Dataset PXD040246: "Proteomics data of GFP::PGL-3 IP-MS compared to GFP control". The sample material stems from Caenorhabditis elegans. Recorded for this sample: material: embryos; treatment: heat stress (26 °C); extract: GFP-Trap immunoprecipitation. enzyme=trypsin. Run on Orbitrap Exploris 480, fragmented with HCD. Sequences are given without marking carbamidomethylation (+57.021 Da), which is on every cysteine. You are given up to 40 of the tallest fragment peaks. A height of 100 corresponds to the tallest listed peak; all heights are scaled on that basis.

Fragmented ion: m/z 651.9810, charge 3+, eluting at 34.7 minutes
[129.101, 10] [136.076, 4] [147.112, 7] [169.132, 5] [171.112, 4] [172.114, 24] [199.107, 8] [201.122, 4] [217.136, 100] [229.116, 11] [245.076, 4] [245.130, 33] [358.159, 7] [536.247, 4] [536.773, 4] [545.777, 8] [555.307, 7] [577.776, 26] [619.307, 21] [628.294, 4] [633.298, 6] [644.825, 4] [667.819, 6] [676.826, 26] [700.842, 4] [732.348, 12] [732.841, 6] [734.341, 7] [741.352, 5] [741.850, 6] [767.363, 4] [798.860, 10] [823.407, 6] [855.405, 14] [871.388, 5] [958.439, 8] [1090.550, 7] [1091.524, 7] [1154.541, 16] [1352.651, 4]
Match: MIIDEPTPVSHDPDM(ox)IK
Confidence: 0.99
Modified residues: oxidation on M15 | Calculated mass: 1952.9224 Da | Precursor error: -0.6 ppm | Matched intensity: 88% | Bonds covered: 11 of 16 | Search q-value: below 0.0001 | From protein: Helicase ATP-binding domain-containing protein (drh-3, Q93413) | Position in protein: 70-86 | Measured neutral mass: 1952.921 Da | Order taken from the database: M1-I2, P8-V9, P13-I16
Fragment matches: {"y1-18": 129.10, "y1": 147.11, "internal PT-28": 171.11, "internal PT": 199.11, "internal ID-28": 201.12, "a2": 217.14, "internal ID": 229.12, "internal DE": 245.08, "b2": 245.13, "internal IDE": 358.16, "internal PVSHD": 536.25, "y10-64^2": 545.78, "y5-64": 555.31, "y10^2": 577.78, "y5": 619.31, "y11^2": 628.29, "internal PVSHDP": 633.30, "y12-64^2": 644.83, "y12-18^2": 667.82, "y12^2": 676.83, "y13-18^2": 732.35, "y13-17^2": 732.84, "y6": 734.34, "y13^2": 741.35, "y13^2 M+1": 741.85, "y14^2": 798.86, "y15-64^2": 823.41, "y15^2": 855.41, "y7": 871.39, "y8": 958.44, "y10-64": 1090.55, "y10": 1154.54, "y12": 1352.65}